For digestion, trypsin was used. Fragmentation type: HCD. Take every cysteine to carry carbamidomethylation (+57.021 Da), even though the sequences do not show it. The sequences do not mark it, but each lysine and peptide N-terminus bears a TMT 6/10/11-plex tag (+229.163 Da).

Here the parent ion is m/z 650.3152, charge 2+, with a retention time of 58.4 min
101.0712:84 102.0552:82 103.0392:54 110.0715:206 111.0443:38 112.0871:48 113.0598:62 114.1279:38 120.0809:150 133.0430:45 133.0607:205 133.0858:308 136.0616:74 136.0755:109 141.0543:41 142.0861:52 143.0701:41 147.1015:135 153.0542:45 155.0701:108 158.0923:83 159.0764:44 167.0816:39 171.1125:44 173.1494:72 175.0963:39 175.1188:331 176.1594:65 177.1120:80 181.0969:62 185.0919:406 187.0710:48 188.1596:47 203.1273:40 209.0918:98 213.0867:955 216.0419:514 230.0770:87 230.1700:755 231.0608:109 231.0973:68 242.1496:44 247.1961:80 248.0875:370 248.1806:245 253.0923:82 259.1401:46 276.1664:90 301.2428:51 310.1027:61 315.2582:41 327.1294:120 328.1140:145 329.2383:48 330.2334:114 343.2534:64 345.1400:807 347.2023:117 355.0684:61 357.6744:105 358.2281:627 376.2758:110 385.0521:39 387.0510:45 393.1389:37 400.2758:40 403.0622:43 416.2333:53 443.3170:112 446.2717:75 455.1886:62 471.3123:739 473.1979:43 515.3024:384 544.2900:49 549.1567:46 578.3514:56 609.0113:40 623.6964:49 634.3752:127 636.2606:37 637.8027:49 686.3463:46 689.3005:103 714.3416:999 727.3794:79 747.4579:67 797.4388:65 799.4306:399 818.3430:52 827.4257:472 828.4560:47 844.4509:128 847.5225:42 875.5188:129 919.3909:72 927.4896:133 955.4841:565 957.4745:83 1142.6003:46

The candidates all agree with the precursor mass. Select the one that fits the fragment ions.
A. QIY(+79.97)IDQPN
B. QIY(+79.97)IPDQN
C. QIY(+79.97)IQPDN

Option C, QIY(+79.97)IQPDN. Matched b and y ions by option: 6 for A, 6 for B and 9 for C.

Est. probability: 99%
Fragment ions:
  133.06 y1
  248.09 y2
  345.14 y3
  473.20 y4
  358.23 b1
  471.31 b2
  714.34 b3
  827.43 b4
  955.48 b5
  230.08 y2-H2O
  231.06 y2-NH3
  327.13 y3-H2O
  328.11 y3-NH3
  455.19 y4-H2O
  330.23 a1
  443.32 a2
  686.35 a3
  799.43 a4
  927.49 a5
  101.07 imm. Q
  136.08 imm. Y
  216.04 imm. Y(ph)
  230.17 whole tag